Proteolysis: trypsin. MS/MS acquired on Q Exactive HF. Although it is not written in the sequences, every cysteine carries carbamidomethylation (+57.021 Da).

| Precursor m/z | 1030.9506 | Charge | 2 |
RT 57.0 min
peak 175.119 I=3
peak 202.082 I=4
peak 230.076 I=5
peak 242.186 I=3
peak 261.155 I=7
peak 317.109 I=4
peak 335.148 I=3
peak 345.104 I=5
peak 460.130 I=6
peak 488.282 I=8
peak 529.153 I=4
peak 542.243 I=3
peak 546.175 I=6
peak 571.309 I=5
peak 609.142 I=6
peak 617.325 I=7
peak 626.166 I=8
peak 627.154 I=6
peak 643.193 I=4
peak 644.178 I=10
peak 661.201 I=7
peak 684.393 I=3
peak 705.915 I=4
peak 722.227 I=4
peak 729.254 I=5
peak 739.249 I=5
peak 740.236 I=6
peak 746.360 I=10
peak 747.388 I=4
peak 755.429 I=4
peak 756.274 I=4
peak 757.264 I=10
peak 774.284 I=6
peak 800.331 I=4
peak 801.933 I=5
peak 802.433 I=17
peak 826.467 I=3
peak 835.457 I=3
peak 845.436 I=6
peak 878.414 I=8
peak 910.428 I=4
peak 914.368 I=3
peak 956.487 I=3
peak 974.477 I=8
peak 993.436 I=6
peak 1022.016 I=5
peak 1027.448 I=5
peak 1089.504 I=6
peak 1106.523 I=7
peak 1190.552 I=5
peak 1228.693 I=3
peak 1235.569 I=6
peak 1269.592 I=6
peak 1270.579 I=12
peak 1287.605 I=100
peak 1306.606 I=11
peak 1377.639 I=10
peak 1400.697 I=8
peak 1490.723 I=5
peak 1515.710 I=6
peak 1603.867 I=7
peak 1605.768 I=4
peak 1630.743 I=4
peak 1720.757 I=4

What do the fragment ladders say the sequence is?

The precursor at m/z 1030.9506, charge 2+, has a neutral mass of 2059.887 Da.

y fragments, read from the C-terminus, starting with one water and one proton (19.018):
y2 261.155: +242.137 = a gap consistent with E + L/I, or K + N
y4 488.282: +227.127 = a gap consistent with A + R, or L/I + N, or Q + V
y5 617.325: +129.043 = E
y6 746.360: +129.035 = E
y7 845.436: +99.076 = V
y8 974.477: +129.041 = E
y9 1089.504: +115.027 = D
y10 1190.552: +101.048 = T
y11 1287.605: +97.053 = P
y12 1400.697: +113.092 = L/I
y13 1515.710: +115.013 = D
y14 1630.743: +115.033 = D
From the last y ion to the intact peptide (MH+): 430.15 = an open gap

With a proton (1.007) as the starting point, the b ladder from the N-terminus reads:
b2 202.082: +201.075 = a gap consistent with N + S
b3 317.109: +115.027 = D
b5 546.175: +229.066 = a gap consistent with D + N
b6 661.201: +115.026 = D
b7 774.284: +113.083 = L/I

The complement of y 1630.743 lies 114.05 from b 317.109: N

Result: {201.075}DNDDLPTDEVEE{227.127}{242.137}, incomplete where a mass is shown. Leu and Ile weigh the same, so both are written L.

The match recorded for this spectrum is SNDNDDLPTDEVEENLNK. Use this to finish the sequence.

- SN: calculated 201.075, observed 201.075
- NL: calculated 227.127, observed 227.127
- NK: calculated 242.138, observed 242.137
The peptide's calculated mass is 2059.882 Da.

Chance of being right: 0.99
Ion assignments:
- b2, 202.082
- int(ND), 230.076
- y2, 261.155
- b3, 317.109
- int(DND), 345.104
- int(DNDD), 460.130
- y4, 488.282
- b5-NH3, 529.153
- int(PTDEV), 542.243
- b5, 546.175
- y5, 617.325
- b6-H2O, 643.193
- b6-NH3, 644.178
- b6, 661.201
- y6, 746.360
- b7-H2O, 756.274
- b7-NH3, 757.264
- b7, 774.284
- y7, 845.436
- y8, 974.477
- y9, 1089.504
- y10, 1190.552
- y11-H2O, 1269.592
- y11-NH3, 1270.579
- y11, 1287.605
- y12, 1400.697
- y13, 1515.710
- y14, 1630.743
Apparently also in the isolation window: LKVDDLAAELDASQKECR, charge 2, m/z 1031.02; its peaks: y1 175.119, b2 242.186, y2 335.148, b5 571.309, b6 684.393, b7 755.429, b8 826.467, y7 878.414, y8 993.436, y9 1106.523, y10 1235.569, y11 1306.606, y12 1377.639, y13 1490.723